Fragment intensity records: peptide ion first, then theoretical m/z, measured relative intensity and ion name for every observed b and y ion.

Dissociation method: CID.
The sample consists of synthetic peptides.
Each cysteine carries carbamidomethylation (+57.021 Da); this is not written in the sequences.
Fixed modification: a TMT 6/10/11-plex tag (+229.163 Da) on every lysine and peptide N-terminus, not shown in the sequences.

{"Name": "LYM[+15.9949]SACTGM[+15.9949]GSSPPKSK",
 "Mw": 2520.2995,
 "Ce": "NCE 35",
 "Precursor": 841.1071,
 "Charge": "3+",
 "mz_array": [507.839, 551.355, 623.382, 811.422, 820.566, 1014.671, 1090.034],
 "intensity_array": [7, 1, 1, 1, 100, 3, 1],
 "assignment": ["y5(2+)", "y6(2+)", "y8(2+)", "b5", "y3", "y5", "y16(2+)"]}

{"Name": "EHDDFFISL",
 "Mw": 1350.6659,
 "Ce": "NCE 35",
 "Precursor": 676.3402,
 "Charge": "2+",
 "mz_array": [219.134, 332.218, 363.666, 437.201, 479.286, 497.237, 510.735, 567.277, 611.299, 626.355, 726.326, 873.394, 1020.462, 1133.547],
 "intensity_array": [5, 4, 2, 14, 2, 38, 100, 83, 90, 2, 5, 12, 29, 13],
 "assignment": ["y2", "y3", "b4(2+)", "b5(2+)", "y4", "y8(2+)", "b6(2+)", "b7(2+)", "b3", "y5", "b4", "b5", "b6", "b7"]}

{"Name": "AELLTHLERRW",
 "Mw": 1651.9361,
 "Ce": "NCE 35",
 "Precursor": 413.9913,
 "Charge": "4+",
 "mz_array": [259.153, 299.500, 301.207, 333.182, 370.877, 380.217, 408.572, 430.250, 447.766, 448.746, 483.623, 499.270, 504.308, 517.299, 543.334, 555.812, 568.829, 612.354, 656.418, 757.466],
 "intensity_array": [8, 8, 8, 17, 20, 10, 2, 43, 1, 42, 16, 100, 3, 4, 49, 30, 4, 7, 9, 1],
 "assignment": ["y3(2+)", "y6(3+)", "b1", "y7(3+)", "y8(3+)", "y5(2+)", "y9(3+)", "b2", "b6(2+)", "y6(2+)", "b10(3+)", "y7(2+)", "b7(2+)", "y3", "b3", "y8(2+)", "b8(2+)", "y9(2+)", "b4", "b5"]}

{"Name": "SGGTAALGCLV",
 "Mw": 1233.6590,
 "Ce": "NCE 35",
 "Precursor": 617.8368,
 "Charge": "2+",
 "mz_array": [231.170, 317.202, 374.224, 391.201, 431.245, 448.222, 532.293, 561.307, 603.330, 632.344, 674.367, 703.381, 787.451, 844.473, 918.471, 1004.503],
 "intensity_array": [17, 6, 3, 9, 23, 40, 23, 100, 66, 20, 83, 11, 97, 17, 3, 57],
 "assignment": ["y2", "b1", "b2", "y3", "b3", "y4", "b4", "y5", "b5", "y6", "b6", "y7", "b7", "b8", "y10", "b9"]}

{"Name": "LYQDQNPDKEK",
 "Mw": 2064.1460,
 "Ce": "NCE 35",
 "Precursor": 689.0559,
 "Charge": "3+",
 "mz_array": [343.254, 376.276, 431.792, 489.305, 505.318, 506.318, 537.832, 594.853, 634.376, 658.882, 716.396, 749.403, 780.925, 845.446, 862.576, 877.462, 977.603, 991.505, 1074.656, 1088.557, 1203.584],
 "intensity_array": [12, 15, 100, 2, 7, 9, 47, 10, 9, 60, 8, 60, 12, 23, 26, 8, 2, 16, 8, 1, 34],
 "assignment": ["b1", "y1", "y3(2+)", "y4(2+)", "y2", "b2", "y5(2+)", "y6(2+)", "b3", "y7(2+)", "y8(2+)", "b4", "b9(2+)", "b10(2+)", "y3", "b5", "y4", "b6", "y5", "b7", "b8"]}

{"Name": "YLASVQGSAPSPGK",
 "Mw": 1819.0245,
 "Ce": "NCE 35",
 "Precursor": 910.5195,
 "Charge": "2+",
 "mz_array": [376.276, 393.234, 433.297, 506.318, 529.296, 530.350, 577.355, 578.830, 617.382, 664.387, 714.435, 763.455, 785.472, 872.504, 891.514, 929.525, 948.535, 1035.567, 1057.584, 1106.604, 1156.652, 1203.657, 1243.684, 1290.689, 1314.721, 1427.806, 1444.763],
 "intensity_array": [7, 13, 2, 19, 2, 50, 24, 4, 6, 26, 100, 26, 23, 12, 36, 33, 12, 30, 25, 48, 13, 1, 21, 17, 14, 8, 2],
 "assignment": ["y1", "b1", "y2", "b2", "y9(2+)", "y3", "b3", "y10(2+)", "y4", "b4", "y5", "b5", "y6", "y7", "b6", "y8", "b7", "b8", "y9", "b9", "y10", "b10", "y11", "b11", "y12", "y13", "b13"]}